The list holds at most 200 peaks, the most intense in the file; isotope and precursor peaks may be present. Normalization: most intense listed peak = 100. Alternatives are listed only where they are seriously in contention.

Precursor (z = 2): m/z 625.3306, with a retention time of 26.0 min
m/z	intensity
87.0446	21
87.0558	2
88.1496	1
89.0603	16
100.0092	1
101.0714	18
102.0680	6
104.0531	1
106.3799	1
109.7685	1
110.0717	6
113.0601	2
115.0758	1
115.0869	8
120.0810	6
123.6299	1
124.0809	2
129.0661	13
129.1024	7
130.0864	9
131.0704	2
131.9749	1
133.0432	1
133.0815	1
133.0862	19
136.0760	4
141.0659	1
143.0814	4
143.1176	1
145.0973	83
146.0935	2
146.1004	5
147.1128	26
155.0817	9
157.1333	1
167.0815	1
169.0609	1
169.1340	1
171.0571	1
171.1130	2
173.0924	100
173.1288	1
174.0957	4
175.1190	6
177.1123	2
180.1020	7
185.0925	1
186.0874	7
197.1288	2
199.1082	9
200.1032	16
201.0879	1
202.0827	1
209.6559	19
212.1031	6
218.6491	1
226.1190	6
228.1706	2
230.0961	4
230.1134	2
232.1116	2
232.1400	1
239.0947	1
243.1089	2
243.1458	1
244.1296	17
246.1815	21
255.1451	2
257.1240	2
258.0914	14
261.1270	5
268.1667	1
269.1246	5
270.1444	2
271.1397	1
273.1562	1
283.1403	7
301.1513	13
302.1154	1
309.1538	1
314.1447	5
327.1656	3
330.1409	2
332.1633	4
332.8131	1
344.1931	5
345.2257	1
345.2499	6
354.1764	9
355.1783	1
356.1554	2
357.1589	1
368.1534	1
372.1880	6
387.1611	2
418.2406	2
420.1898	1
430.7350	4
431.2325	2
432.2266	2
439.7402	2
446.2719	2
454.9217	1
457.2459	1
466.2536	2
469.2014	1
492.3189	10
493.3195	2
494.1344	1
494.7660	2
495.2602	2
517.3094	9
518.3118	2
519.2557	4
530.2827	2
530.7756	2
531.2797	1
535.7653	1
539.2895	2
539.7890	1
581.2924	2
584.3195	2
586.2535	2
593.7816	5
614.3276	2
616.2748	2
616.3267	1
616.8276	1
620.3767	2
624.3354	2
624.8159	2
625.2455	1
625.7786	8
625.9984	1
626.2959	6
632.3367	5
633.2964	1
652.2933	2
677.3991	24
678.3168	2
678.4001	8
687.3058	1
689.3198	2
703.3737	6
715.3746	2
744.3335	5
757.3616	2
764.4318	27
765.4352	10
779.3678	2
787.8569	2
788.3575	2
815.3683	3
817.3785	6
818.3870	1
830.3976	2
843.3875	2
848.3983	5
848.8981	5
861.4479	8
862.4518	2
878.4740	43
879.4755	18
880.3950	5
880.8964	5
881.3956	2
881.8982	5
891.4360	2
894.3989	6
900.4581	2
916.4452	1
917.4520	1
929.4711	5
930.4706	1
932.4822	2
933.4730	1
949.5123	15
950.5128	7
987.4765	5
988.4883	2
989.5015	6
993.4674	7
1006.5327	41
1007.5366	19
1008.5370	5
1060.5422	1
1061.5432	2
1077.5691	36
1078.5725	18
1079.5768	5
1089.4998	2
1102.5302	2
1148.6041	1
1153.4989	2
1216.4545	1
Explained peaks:
147.11  y_1 +K
246.18  y_2 +V
345.25  y_3 +V
492.32  y_4 +F
620.38  y_5 +Q
677.40  y_6 +G
764.43  y_7 +S
878.47  y_8 +N
439.74  y_8 2+
949.51  y_9 +A
1006.53  y_10 +G
1077.57  y_11 +A
539.29  y_11 2+
1148.60  y_12 +A
173.09  b_2 +TA
244.13  b_3 +A
301.15  b_4 +G
372.19  b_5 +A
129.10  y_1-H2O
130.09  y_1-NH3
228.17  y_2-H2O
861.45  y_8-NH3
430.74  y_8-H2O 2+
932.48  y_9-NH3
466.25  y_9-H2O 2+
989.50  y_10-NH3
494.77  y_10-H2O 2+
495.26  y_10-NH3 2+
1060.54  y_11-NH3
530.28  y_11-H2O 2+
530.78  y_11-NH3 2+
155.08  b_2-H2O
226.12  b_3-H2O
283.14  b_4-H2O
354.18  b_5-H2O
469.20  b_6-NH3
145.10  a_2
273.16  a_4
344.19  a_5
616.33  precursor-H2O 2+
115.09  int(AA-CO)
129.07  int(AG)
143.08  int(AA)
186.09  int(AN)
200.10  int(AAG)
202.08  int(NS)
243.11  int(GAN)
271.14  int(AAGA)
314.14  int(AGAN)
330.14  int(GANS)
387.16  int(NSGQ)
420.19  int(SGQF)
432.23  int(GQFV)
87.06  imm N
101.07  imm Q
120.08  imm F
146.10  a_2 M+1
174.10  b_2 M+1
355.18  b_5-H2O M+1
431.23  y_8-H2O 2+ M+1
493.32  y_4 M+1
531.28  y_11-NH3 2+ M+1
539.79  y_11 2+ M+1
616.83  precursor-H2O 2+ M+1
678.40  y_6 M+1
765.44  y_7 M+1
862.45  y_8-NH3 M+1
879.48  y_8 M+1
950.51  y_9 M+1
1007.54  y_10 M+1
1008.54  y_10 M+2
1061.54  y_11-NH3 M+1
1078.57  y_11 M+1
1079.58  y_11 M+2
Likeliest peptide: TAAGANSGQFVVK
Estimated confidence: confident, 99%
PTMs: none
Theoretical neutral mass: 1248.6463 Da
Precursor mass error: +0.3 ppm
Matched intensity: 66%
Bonds covered: 12 of 12
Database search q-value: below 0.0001
Organism: Cupriavidus necator

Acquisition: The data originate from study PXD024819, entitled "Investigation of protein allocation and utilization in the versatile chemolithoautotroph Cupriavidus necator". Source species: Cupriavidus necator H16. Sample details: strain: H16 (DSM 428); genome: GCA_000009285.2; material: whole cells; setting: chemostat steady state; medium: minimal medium, ammonium limitation (fructose carbon source); dilution rate: 0.25 per hour. Proteolysis: trypsin. Acquisition details: instrument Q Exactive HF, fragmentation HCD.